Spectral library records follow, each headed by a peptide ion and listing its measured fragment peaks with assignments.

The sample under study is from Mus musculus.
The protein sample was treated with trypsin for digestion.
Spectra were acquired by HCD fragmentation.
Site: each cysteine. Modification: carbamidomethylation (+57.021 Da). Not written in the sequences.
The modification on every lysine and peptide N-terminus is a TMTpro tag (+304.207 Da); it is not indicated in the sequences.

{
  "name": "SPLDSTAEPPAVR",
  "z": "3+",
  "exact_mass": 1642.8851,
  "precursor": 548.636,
  "data": [[125.07, 3], [143.08, 2], [145.10, 2, "internal-TA-CO"], [153.07, 6], [155.08, 1, "internal-TA-H2O"], [157.06, 2], [161.09, 1], [169.10, 1, "internal-PA"], [171.08, 4], [173.09, 4, "internal-TA"], [175.12, 7, "y1"], [183.15, 1], [185.06, 2], [196.11, 2], [201.09, 5, "internal-AE"], [209.09, 2], [210.16, 3], [221.64, 4, "y4++"], [224.10, 1], [231.16, 9], [236.15, 3], [242.11, 2], [245.15, 5], [258.11, 1], [266.15, 1, "internal-PPA"], [268.09, 5], [270.17, 22, "y5++"], [274.19, 1, "y2"], [286.10, 2], [287.70, 1], [301.70, 3], [302.13, 1, "internal-TAE"], [326.17, 13, "internal-PLD"], [345.23, 2, "y3"], [350.20, 2], [353.15, 1], [359.21, 8], [364.25, 1, "a1"], [365.22, 2, "internal-PPAV"], [374.24, 6], [382.25, 1], [383.23, 1], [391.24, 2], [392.25, 34, "b1"], [393.72, 4], [395.19, 1, "internal-AEPP"], [402.73, 2], [421.24, 2], [422.23, 1], [425.25, 2, "y4-NH3"], [426.23, 2], [427.30, 1], [430.25, 2], [435.24, 16], [442.28, 14, "y4"], [444.24, 7], [447.75, 2], [456.76, 5], [470.76, 2], [479.30, 3], [479.76, 3], [489.30, 2, "b2"], [521.32, 2], [522.30, 4, "y5-NH3"], [535.28, 1], [536.63, 1], [539.33, 100, "y5"], [574.39, 3, "a3"], [601.38, 1], [602.38, 22, "b3"], [650.36, 5, "y6-H2O"], [668.37, 24, "y6"], [716.41, 2], [717.41, 33, "b4"], [721.40, 2, "y7-H2O"], [739.41, 27, "y7"], [786.43, 14, "b5-H2O"], [804.44, 8, "b5"], [840.46, 6, "y8"], [859.46, 4], [869.47, 1], [887.48, 8, "b6-H2O"], [891.47, 3], [905.49, 5, "b6"], [927.49, 4, "y9"], [958.52, 1, "b7-H2O"], [976.53, 3, "b7"], [1006.50, 2], [1042.52, 4, "y10"], [1069.55, 1], [1105.57, 5, "b8"]]
}
Reliability: high, 99%

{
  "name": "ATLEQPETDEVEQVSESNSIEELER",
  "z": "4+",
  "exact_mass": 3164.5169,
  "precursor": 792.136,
  "data": [[148.06, 20], [175.12, 19, "y1"], [189.09, 6, "internal-TD-CO"], [199.11, 10, "internal-PE-CO"], [200.10, 11], [201.09, 16], [217.08, 16, "internal-TD"], [218.11, 8], [219.10, 7], [227.10, 18, "internal-PE"], [229.12, 5, "internal-EV"], [240.10, 22, "internal-EQ-H2O"], [241.08, 6, "internal-EE-H2O"], [243.13, 9, "internal-LE"], [245.08, 16, "internal-DE"], [258.11, 14, "internal-EQ"], [259.09, 9, "internal-EE"], [276.12, 6], [303.10, 6], [304.16, 10, "y2"], [305.21, 5, "cleaved tag"], [316.11, 6], [325.19, 6], [328.11, 6, "internal-ETD-H2O"], [328.15, 12, "internal-PET"], [346.12, 11, "internal-ETD"], [360.22, 8], [374.12, 8], [376.25, 11, "b1"], [417.25, 10, "y3"], [417.76, 9], [418.30, 12], [425.17, 5], [443.18, 18, "internal-PETD"], [451.32, 18], [459.29, 11, "b2-H2O"], [468.28, 7], [477.30, 35, "b2"], [516.79, 7], [517.37, 15], [525.80, 5], [546.29, 11, "y4"], [548.37, 5], [554.21, 7], [562.39, 6, "a3"], [572.22, 18, "internal-PETDE"], [572.37, 10, "b3-H2O"], [590.32, 7], [590.38, 54, "b3"], [604.40, 17], [615.21, 6], [630.28, 6], [634.32, 6], [671.29, 16, "internal-PETDEV"], [674.34, 5], [675.33, 37, "y5"], [683.35, 8], [685.46, 13], [694.45, 5], [703.47, 51], [719.43, 69, "b4"], [736.45, 7], [778.86, 12], [788.41, 21, "y6"], [800.33, 10], [819.49, 6, "a5"], [834.51, 51], [842.44, 5], [843.44, 6], [846.48, 5], [847.48, 100, "b5"], [875.45, 26, "y7"], [928.39, 20], [935.55, 27], [940.35, 15], [943.48, 11], [989.49, 16, "y8"], [1018.47, 5], [1019.47, 7], [1027.46, 7], [1039.42, 9], [1050.58, 28], [1059.49, 9, "y9-NH3"], [1073.58, 8, "b7"], [1076.52, 29, "y9"], [1160.02, 5, "y20++"], [1168.57, 6], [1169.57, 21], [1170.57, 37], [1179.62, 17], [1205.56, 12, "y10"], [1274.58, 8, "y11-H2O"], [1275.57, 12, "y11-NH3"], [1292.60, 51, "y11"], [1308.67, 20], [1365.69, 11], [1366.70, 17], [1391.66, 16, "y12"], [1519.72, 7, "y13"], [1648.77, 6, "y14"]]
}
Reliability: high, 99%

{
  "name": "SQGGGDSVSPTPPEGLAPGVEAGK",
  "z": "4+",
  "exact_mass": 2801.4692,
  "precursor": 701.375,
  "data": [[155.08, 33, "internal-PG"], [159.11, 4, "internal-SV-CO"], [171.11, 7, "internal-GL"], [181.10, 3, "internal-PT-H2O"], [183.08, 4], [187.11, 5, "internal-SV"], [195.11, 5, "internal-PP"], [199.11, 6, "internal-PT"], [226.12, 4, "internal-APG"], [226.15, 13], [228.24, 4], [229.12, 5, "internal-VE"], [230.17, 3], [242.08, 5], [254.15, 19, "internal-PGV"], [254.67, 9, "y2++"], [264.15, 7], [274.14, 4, "internal-SVS"], [280.15, 5], [284.12, 4, "internal-PEG"], [286.14, 5, "internal-SPT"], [305.21, 5, "cleaved tag"], [324.16, 13, "internal-PPE"], [337.19, 5], [337.20, 8], [346.19, 4], [355.20, 5], [381.18, 8, "internal-PPEG"], [383.19, 28, "internal-SPTP"], [392.25, 6, "b1"], [403.70, 4], [419.32, 23], [422.33, 49], [438.21, 12], [447.22, 17], [451.32, 22, "y1"], [454.23, 11, "internal-PGVEA"], [466.27, 9], [481.29, 49, "y7++"], [487.75, 8], [494.26, 16, "internal-PPEGL"], [507.34, 4], [508.34, 100, "y2"], [516.80, 4, "y8++"], [520.31, 13, "b2"], [522.26, 4, "internal-PTPPE"], [531.26, 7], [537.30, 11], [540.27, 13], [565.30, 32, "internal-PPEGLA"], [577.33, 9, "b3"], [579.38, 64, "y3"], [583.31, 6], [634.35, 12, "b4"], [651.85, 4], [674.35, 5, "b5-NH3"], [683.42, 13], [690.41, 8, "y4-H2O"], [691.37, 10, "b5"], [692.36, 10], [708.42, 45, "y4"], [719.37, 9], [745.39, 8], [763.44, 53, "y13++"], [764.39, 4], [779.39, 5], [806.40, 35, "b6"], [807.49, 5, "y5"], [818.44, 8], [820.40, 4], [829.40, 4], [832.42, 4], [850.43, 17], [862.48, 9, "y15++"], [864.51, 9, "y6"], [875.42, 39, "b7-H2O"], [876.94, 4], [885.95, 3], [893.43, 42, "b7"], [906.00, 7, "y16++"], [912.46, 7], [917.47, 6], [921.46, 5], [947.48, 8], [961.56, 44, "y7"], [964.50, 9, "a8"], [974.49, 9, "b8-H2O"], [992.50, 50, "b8"], [1004.51, 6], [1016.54, 4], [1018.52, 4], [1032.60, 6, "y8"], [1051.54, 4, "a9"], [1061.52, 18, "b9-H2O"], [1079.53, 58, "b9"], [1103.57, 4], [1233.61, 5], [1249.64, 4, "a11"], [1259.62, 13, "b11-H2O"], [1277.63, 42, "b11"]]
}
Reliability: high, 99%

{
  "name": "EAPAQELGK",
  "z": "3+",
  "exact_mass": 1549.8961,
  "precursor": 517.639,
  "data": [[141.10, 2, "internal-AP-CO"], [169.10, 3, "internal-AP"], [186.12, 4], [197.13, 3], [215.14, 3], [225.12, 2], [230.11, 2, "internal-QE-CO"], [230.17, 2], [232.18, 1], [233.18, 2], [240.10, 3, "internal-QE-H2O"], [241.08, 6], [254.67, 2, "y2++"], [258.11, 12, "internal-QE"], [297.16, 14, "internal-PAQ"], [301.68, 17], [305.21, 2, "cleaved tag"], [311.22, 3, "y3++"], [321.21, 1], [335.23, 1], [337.20, 10], [345.71, 7], [358.67, 1], [381.18, 2], [388.29, 2], [401.23, 6], [409.17, 2], [426.20, 4, "internal-PAQE"], [430.76, 2, "y5-H2O++"], [434.26, 11, "b1"], [451.32, 15, "y1"], [465.75, 10], [477.30, 2, "a2"], [487.28, 2, "b2-H2O"], [504.29, 3], [505.29, 68, "b2"], [507.34, 5], [508.34, 100, "y2"], [602.35, 2, "b3"], [620.42, 2], [621.43, 27, "y3"], [645.39, 5, "a4"], [672.38, 2], [673.38, 45, "b4"], [690.41, 1], [732.46, 3, "y4-H2O"], [750.47, 14, "y4"], [773.45, 2, "a5"], [801.44, 17, "b5"], [861.50, 2, "y5-NH3"], [902.49, 2, "a6"], [913.46, 3, "b6-NH3"], [929.48, 1], [930.49, 28, "b6"]]
}
Reliability: high, 99%

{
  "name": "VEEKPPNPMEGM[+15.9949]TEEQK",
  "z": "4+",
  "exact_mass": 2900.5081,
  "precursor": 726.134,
  "data": [[136.08, 22], [154.10, 11], [157.10, 4], [179.08, 3], [182.09, 9], [183.15, 23], [185.09, 4], [199.11, 4], [201.11, 3], [203.10, 3], [211.14, 12], [213.09, 4], [224.10, 3], [227.10, 4], [229.10, 3], [230.17, 5], [231.10, 6], [251.10, 4], [278.15, 4], [281.68, 4, "y2-NH3++"], [305.21, 10, "cleaved tag"], [309.16, 9, "internal-PPN"], [339.21, 49], [358.14, 5, "internal-PME"], [361.19, 5], [374.21, 6], [379.20, 4], [382.73, 11], [388.29, 7], [390.30, 3], [404.28, 6, "b1"], [415.16, 3, "internal-PMEG"], [418.30, 14], [439.70, 3], [450.32, 3], [451.32, 59, "y1"], [455.19, 6], [455.25, 3], [461.24, 6], [468.21, 3], [473.20, 10], [490.23, 6], [491.21, 13], [502.73, 4], [506.74, 3], [508.24, 10], [511.73, 7], [517.78, 8], [520.74, 4], [526.25, 3], [533.84, 5], [538.83, 5, "b4-H2O++"], [547.34, 5], [547.84, 59, "b4++"], [550.26, 3], [560.26, 6], [562.35, 10, "y2-NH3"], [568.27, 13], [569.26, 6], [569.33, 9], [570.25, 3], [579.38, 23, "y2"], [580.36, 15], [596.37, 5, "b5++"], [625.80, 4], [662.37, 6, "b3"], [666.29, 4, "internal-PPNPME"], [676.41, 7], [677.42, 100], [683.34, 7], [687.92, 4], [690.41, 7, "y3-H2O"], [691.39, 3, "y3-NH3"], [701.34, 3], [701.42, 4], [701.91, 72, "b7++"], [708.42, 24, "y3"], [712.91, 7], [750.36, 3, "y10++"], [764.45, 49], [796.42, 4], [801.96, 3], [805.42, 5], [815.96, 12, "b9++"], [819.45, 4, "y4-H2O"], [837.46, 12, "y4"], [846.40, 4], [880.48, 21, "b10++"], [908.99, 10, "b11++"], [927.51, 26], [933.43, 5], [938.51, 8, "y5"], [980.43, 3], [982.51, 3, "b12++"], [1022.45, 14], [1034.55, 23], [1040.46, 12], [1094.67, 7, "b4"], [1137.65, 6], [1250.60, 6]]
}
Reliability: high, 99%

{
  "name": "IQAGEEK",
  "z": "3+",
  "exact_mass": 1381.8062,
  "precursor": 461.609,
  "data": [[124.04, 2], [141.07, 8], [154.10, 3], [158.09, 3], [159.08, 13, "internal-GE-CO"], [170.04, 8], [175.12, 12], [179.05, 3], [183.08, 2], [185.09, 2], [187.07, 28, "internal-GE"], [194.65, 3], [195.08, 4], [195.66, 15], [200.10, 3, "internal-QA"], [213.09, 6], [226.16, 8, "y1++"], [228.12, 3], [230.17, 7], [231.10, 3, "internal-EE-CO"], [232.18, 4], [233.18, 5], [241.08, 10, "internal-EE-H2O"], [245.12, 3], [253.12, 5], [258.11, 6, "internal-AGE"], [259.09, 3, "internal-EE"], [259.69, 3], [262.15, 29], [270.11, 4], [273.68, 16], [276.10, 7], [281.68, 17, "y2-H2O++"], [286.16, 4], [298.10, 4, "internal-GEE-H2O"], [305.21, 25, "cleaved tag"], [309.20, 8], [316.11, 2, "internal-GEE"], [322.24, 3], [335.22, 3], [337.20, 5], [346.20, 2, "y3-H2O++"], [352.22, 4], [357.19, 3], [374.71, 2, "y4-H2O++"], [388.29, 8], [390.30, 19, "a1"], [417.30, 2], [418.30, 79, "b1"], [425.77, 3], [431.74, 4], [435.32, 12], [450.32, 4], [451.32, 100, "y1"], [475.32, 9], [492.35, 3], [518.36, 4, "a2"], [519.35, 4], [529.33, 2, "b2-NH3"], [531.38, 5], [545.36, 3], [546.36, 81, "b2"], [548.34, 6], [562.35, 18, "y2-H2O"], [566.35, 7], [571.31, 4], [575.38, 2], [580.36, 62, "y2"], [589.40, 7, "a3"], [591.34, 2], [600.37, 3, "b3-NH3"], [603.38, 7], [617.39, 26, "b3"], [618.41, 7], [647.41, 3], [649.38, 4], [657.39, 5, "b4-NH3"], [660.42, 18], [667.39, 3], [673.38, 2], [674.42, 41, "b4"], [689.45, 3], [691.39, 5, "y3-H2O"], [709.40, 13, "y3"], [715.39, 3], [730.40, 2], [743.41, 2], [745.41, 2], [748.41, 6, "y4-H2O"], [760.43, 16], [761.43, 25], [764.44, 10], [766.42, 16, "y4"], [767.45, 8], [775.47, 3, "a5"], [778.43, 2], [786.43, 2, "b5-NH3"], [791.44, 2], [803.46, 19, "b5"], [837.47, 6, "y5"]]
}
Reliability: high, 99%